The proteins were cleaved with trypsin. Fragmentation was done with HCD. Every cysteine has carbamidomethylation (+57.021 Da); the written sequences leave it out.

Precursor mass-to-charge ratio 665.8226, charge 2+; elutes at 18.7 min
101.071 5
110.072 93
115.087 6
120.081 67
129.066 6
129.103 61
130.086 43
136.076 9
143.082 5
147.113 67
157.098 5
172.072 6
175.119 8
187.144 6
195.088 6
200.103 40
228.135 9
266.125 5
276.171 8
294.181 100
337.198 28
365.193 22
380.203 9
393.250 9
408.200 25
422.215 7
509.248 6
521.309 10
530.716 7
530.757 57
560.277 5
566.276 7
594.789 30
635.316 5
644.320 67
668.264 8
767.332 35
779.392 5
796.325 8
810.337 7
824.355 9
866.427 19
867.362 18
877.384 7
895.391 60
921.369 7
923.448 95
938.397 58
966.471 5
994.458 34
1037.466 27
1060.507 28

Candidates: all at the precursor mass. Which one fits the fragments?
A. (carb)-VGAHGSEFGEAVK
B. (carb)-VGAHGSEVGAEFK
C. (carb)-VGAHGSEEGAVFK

(carb)-VGAHGSEEGAVFK, labeled C. Series b and y, matched ions: 11 for A, 13 for B and 18 for C.

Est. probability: 85%
Peak labels: y2+ at 294.181 | y9+ at 923.448 | immonium H at 110.072 | y1+ at 147.113 | immonium F at 120.081 | y1-H2O+ at 129.103 | b10+ at 938.397 | y10++ at 530.757 | y1-NH3+ at 130.086 | b2+ at 200.103 | y12++ at 594.789 | y10+ at 1060.507 | b11+ at 1037.466 | b4+ at 408.200 | y8+ at 866.427 | b9+ at 867.362 | y5+ at 521.309 | y3+ at 393.250 | a4+ at 380.203 | int. GAV at 228.135 | y2-H2O+ at 276.171 | b8+ at 810.337 | y11++ at 566.276 | int. HG at 195.088 | int. GA at 129.066 | a1+ at 115.087 | b1+ at 143.082 | int. GAH at 266.125 | y7+ at 779.392 | int. GA-CO at 101.071